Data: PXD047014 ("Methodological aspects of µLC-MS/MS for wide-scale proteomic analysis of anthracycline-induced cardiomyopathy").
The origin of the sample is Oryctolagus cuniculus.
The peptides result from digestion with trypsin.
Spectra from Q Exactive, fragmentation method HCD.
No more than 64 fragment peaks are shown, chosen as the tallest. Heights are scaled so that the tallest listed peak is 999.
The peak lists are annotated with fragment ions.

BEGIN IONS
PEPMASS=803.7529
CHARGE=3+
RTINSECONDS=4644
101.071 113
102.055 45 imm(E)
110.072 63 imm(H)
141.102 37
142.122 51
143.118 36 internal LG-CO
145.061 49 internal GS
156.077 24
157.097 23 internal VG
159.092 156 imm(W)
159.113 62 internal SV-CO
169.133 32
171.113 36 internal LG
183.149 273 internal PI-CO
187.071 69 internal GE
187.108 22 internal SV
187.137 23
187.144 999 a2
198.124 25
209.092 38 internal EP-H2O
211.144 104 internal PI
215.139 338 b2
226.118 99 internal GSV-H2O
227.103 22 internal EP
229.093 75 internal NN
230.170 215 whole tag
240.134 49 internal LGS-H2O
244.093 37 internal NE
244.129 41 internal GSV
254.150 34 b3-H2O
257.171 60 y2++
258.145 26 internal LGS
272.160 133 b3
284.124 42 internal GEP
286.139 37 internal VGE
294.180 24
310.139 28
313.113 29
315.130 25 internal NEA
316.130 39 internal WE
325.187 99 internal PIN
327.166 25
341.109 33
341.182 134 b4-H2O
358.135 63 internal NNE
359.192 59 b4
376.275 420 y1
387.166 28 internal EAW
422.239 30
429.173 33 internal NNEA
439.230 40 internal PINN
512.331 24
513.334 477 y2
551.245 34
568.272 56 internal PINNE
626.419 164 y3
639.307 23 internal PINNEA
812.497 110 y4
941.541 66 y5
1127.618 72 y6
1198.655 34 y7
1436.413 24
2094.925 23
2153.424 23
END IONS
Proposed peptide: TLGSVGEPINNEAWEWLHK[TMT6plex] - secure, 99%
Mods: a TMT 6/10/11-plex tag on K19; Matched intensity: 90%; Cleavages seen: 10 of 18; Source protein: Propionate--CoA ligase (ACSS1, G1T4S6); Protein's organism: Oryctolagus cuniculus; Neutral mass: 2408.237 Da; Stretches of unproven order: T1-L2, V5-E12